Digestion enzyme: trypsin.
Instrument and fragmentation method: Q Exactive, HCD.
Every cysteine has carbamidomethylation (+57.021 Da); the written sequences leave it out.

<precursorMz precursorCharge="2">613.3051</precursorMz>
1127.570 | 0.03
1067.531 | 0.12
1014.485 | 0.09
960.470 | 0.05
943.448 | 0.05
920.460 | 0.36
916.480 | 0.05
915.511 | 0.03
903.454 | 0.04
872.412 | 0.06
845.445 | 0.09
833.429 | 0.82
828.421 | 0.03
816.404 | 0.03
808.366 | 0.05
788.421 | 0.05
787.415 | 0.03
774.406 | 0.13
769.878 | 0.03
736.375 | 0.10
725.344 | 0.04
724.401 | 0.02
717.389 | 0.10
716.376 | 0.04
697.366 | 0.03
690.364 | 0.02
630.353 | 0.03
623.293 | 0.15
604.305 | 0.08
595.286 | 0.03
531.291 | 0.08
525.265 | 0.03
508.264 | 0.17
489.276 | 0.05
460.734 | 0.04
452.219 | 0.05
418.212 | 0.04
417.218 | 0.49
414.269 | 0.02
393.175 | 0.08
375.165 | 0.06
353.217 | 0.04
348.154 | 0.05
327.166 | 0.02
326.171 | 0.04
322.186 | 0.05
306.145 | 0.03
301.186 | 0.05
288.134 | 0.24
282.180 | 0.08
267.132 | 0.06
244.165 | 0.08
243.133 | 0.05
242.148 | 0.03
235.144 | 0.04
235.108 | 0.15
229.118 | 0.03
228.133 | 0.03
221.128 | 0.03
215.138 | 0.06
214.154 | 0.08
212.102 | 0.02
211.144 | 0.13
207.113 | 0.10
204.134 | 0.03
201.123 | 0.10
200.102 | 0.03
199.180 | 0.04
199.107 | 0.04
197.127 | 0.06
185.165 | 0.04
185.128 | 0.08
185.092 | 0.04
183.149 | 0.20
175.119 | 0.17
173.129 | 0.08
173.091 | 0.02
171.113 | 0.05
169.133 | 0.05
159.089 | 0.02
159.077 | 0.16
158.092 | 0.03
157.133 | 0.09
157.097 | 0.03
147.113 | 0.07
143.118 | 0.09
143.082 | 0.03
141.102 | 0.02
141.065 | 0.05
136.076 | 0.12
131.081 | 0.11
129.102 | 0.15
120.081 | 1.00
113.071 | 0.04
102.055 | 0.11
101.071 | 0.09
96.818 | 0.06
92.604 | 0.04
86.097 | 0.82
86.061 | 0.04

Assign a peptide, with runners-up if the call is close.
GTFSPLDWFR (prob. 0.99)

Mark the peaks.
[(175.119, "y1"), (322.186, "y2"), (508.264, "y3"), (623.293, "y4"), (736.375, "y5"), (833.429, "y6"), (417.218, "y6++"), (920.460, "y7"), (460.734, "y7++"), (1067.531, "y8"), (159.077, "b2"), (306.145, "b3"), (393.175, "b4"), (158.092, "y1-NH3"), (816.404, "y6-NH3"), (452.219, "y7-NH3++"), (525.265, "y8-H2O++"), (141.065, "b2-H2O"), (288.134, "b3-H2O"), (375.165, "b4-H2O"), (131.081, "a2"), (604.305, "precursor-H2O++"), (157.097, "internal SP-CO"), (183.149, "internal PL-CO"), (185.092, "internal SP"), (201.123, "internal LD-CO"), (207.113, "internal FS-CO"), (211.144, "internal PL"), (229.118, "internal LD"), (235.108, "internal FS"), (326.171, "internal PLD"), (86.097, "imm(L/I)"), (120.081, "imm(F)"), (159.089, "imm(W)")]

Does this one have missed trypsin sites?
The peptide contains none.